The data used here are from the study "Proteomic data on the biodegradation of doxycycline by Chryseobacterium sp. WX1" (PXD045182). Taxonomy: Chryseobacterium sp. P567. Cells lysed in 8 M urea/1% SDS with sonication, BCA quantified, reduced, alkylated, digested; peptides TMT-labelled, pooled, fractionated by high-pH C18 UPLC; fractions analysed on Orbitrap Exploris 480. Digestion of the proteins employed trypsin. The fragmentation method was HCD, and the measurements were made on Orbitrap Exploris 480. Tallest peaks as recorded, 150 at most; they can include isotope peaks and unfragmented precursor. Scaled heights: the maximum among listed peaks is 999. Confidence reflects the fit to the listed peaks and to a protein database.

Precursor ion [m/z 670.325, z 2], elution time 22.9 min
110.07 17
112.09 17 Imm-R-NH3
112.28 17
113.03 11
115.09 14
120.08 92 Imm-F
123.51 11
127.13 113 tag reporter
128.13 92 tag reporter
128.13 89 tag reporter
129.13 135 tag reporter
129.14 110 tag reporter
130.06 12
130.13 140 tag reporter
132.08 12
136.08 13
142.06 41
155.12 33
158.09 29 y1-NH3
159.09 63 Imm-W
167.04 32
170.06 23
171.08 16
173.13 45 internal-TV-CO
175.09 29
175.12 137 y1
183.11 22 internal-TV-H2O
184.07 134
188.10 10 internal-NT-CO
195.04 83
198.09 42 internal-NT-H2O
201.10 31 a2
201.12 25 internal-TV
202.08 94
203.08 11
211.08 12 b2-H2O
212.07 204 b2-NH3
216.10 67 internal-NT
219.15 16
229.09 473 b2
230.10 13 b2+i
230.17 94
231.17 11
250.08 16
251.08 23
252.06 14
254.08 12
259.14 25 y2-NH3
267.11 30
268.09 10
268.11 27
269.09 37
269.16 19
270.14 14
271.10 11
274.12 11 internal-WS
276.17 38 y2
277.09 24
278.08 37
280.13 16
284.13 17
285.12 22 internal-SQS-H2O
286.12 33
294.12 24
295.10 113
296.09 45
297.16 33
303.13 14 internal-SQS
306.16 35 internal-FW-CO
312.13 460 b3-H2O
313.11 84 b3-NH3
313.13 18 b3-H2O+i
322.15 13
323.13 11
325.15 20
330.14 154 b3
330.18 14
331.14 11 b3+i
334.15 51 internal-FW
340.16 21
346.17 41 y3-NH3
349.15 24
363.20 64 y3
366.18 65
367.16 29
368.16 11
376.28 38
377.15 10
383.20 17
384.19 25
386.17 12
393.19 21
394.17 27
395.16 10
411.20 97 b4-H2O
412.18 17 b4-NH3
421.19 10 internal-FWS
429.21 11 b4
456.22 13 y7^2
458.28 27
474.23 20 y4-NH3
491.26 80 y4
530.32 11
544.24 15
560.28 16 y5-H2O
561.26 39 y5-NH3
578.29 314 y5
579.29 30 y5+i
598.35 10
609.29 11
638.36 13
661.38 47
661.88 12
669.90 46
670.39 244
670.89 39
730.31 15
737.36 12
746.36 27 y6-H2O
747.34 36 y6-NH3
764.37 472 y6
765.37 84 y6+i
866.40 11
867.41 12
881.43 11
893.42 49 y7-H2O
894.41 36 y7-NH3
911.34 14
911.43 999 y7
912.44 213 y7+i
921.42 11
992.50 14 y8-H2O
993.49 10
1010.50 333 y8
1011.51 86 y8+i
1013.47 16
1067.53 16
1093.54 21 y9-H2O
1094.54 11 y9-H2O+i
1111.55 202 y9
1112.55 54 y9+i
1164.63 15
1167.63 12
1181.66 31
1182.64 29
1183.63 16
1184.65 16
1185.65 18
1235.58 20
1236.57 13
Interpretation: NNTVFWSQSTR
Chance of being right: 99%
Calculated mass: 1338.6317 Da
Share of listed intensity explained: 72%
Backbone bonds with an ion: 9 of 10
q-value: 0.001
Precursor neutral mass: 1338.635 Da
Order taken from the database: none